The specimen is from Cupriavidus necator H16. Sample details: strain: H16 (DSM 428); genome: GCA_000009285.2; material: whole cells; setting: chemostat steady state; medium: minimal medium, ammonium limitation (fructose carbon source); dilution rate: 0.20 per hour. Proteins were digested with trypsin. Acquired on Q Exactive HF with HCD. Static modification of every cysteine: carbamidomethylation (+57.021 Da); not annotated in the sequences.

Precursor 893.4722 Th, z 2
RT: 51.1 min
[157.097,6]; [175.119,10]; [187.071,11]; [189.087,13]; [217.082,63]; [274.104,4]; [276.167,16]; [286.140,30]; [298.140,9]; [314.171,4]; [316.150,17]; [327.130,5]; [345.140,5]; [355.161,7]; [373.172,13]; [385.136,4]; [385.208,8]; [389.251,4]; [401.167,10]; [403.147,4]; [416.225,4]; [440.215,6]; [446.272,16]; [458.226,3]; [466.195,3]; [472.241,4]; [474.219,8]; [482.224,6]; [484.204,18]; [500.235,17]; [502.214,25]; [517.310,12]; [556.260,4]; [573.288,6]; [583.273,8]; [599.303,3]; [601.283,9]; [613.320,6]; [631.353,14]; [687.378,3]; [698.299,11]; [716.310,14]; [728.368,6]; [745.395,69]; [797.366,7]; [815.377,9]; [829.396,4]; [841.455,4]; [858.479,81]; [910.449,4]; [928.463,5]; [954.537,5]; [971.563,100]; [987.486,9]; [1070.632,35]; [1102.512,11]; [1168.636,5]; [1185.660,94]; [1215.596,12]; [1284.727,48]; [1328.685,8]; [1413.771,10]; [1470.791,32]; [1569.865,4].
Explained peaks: 175.119 (y1 +R), 276.167 (y2 +T), 389.251 (y3 +I), 446.272 (y4 +G), 517.310 (y5 +A), 631.353 (y6 +N), 745.395 (y7 +N), 858.479 (y8 +I), 971.563 (y9 +L), 1070.632 (y10 +V), 1185.660 (y11 +D), 1284.727 (y12 +V), 1413.771 (y13 +E), 1470.791 (y14 +G), 1569.865 (y15 +V), 217.082 (b2 +SE), 316.150 (b3 +V), 373.172 (b4 +G), 502.214 (b5 +E), 601.283 (b6 +V), 716.310 (b7 +D), 815.377 (b8 +V), 928.463 (b9 +L), 728.368 (y7-NH3), 841.455 (y8-NH3), 954.537 (y9-NH3), 1168.636 (y11-NH3), 298.140 (b3-H2O), 355.161 (b4-H2O), 484.204 (b5-H2O), 583.273 (b6-H2O), 698.299 (b7-H2O), 797.366 (b8-H2O), 910.449 (b9-H2O), 189.087 (a2), 474.219 (a5), 573.288 (a6), 157.097 (internal VG), 187.071 (internal GE), 286.140 (internal EVG), 314.171 (internal VDV), 385.208 (internal VGEV), 401.167 (internal GEVD)
Candidate: SEVGEVDVLINNAGITR
Probability: 99%
Competing matches: none found
Modified residues: none; Elemental formula: C75H128N22O28; Theoretical neutral mass: 1784.9268 Da; Precursor mass error: +1.7 ppm; Backbone bonds with an ion: 15 of 16; From protein: Acetoacetyl-CoA reductase (phaB, P14697); Position in protein: 77-93; Measured neutral mass: 1784.930 Da; Order not fixed by the main ion series: S1-E2